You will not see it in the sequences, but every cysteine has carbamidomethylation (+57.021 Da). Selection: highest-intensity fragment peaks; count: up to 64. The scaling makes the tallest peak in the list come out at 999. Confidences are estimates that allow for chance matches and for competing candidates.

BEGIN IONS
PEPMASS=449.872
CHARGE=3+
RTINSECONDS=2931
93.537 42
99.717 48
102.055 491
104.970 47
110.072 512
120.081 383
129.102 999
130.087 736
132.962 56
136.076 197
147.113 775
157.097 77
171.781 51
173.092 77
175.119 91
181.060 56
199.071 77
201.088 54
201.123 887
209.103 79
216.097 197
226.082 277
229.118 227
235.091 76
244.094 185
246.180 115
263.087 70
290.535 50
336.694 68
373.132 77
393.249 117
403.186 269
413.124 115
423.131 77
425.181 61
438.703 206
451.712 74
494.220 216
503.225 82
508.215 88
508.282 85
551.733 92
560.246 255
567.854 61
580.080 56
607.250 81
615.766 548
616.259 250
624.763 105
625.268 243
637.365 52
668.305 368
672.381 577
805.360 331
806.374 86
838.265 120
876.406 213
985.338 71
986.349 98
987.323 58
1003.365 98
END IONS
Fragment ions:
y1: 147.113
y2: 246.180
y3: 393.249
y5: 668.305
y6: 805.360
y6++: 403.186
y7: 876.406
y7++: 438.703
y8++: 503.225
y9++: 560.246
y10++: 624.763
b2: 229.118
y1-H2O: 129.102
y1-NH3: 130.087
y8-H2O++: 494.220
y9-NH3++: 551.733
y10-H2O++: 615.766
y10-NH3++: 616.259
a2: 201.123
internal Q(+0.98)A-CO: 173.092
internal Q(+0.98)A: 201.088
internal AH: 209.103
internal EN-CO: 216.097
internal EN-H2O: 226.082
internal EN: 244.094
internal ENQ(+0.98): 373.132
internal HCD: 413.124
internal CDF: 423.131
Imm-E: 102.055
Imm-H: 110.072
Imm-F: 120.081
Peptide call: VENQ(+0.98)AHCDFVK
Confidence: favoured
Lower-ranked matches: VEN(+0.98)QAHCDFVK (outside chance)
Protein match: Septin-5 (SEPTIN5, Q99719); Location: 272-282; Observed mass: 1346.594 Da

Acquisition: The sample under study is from Homo sapiens. Recorded for this sample: material: peripheral blood mononuclear cell nuclear extract; treatment: none (nuclear proteome); extract: nuclear extract, FASP digest; method: label-free, UPS2 spike-in. Fragmentation | HCD.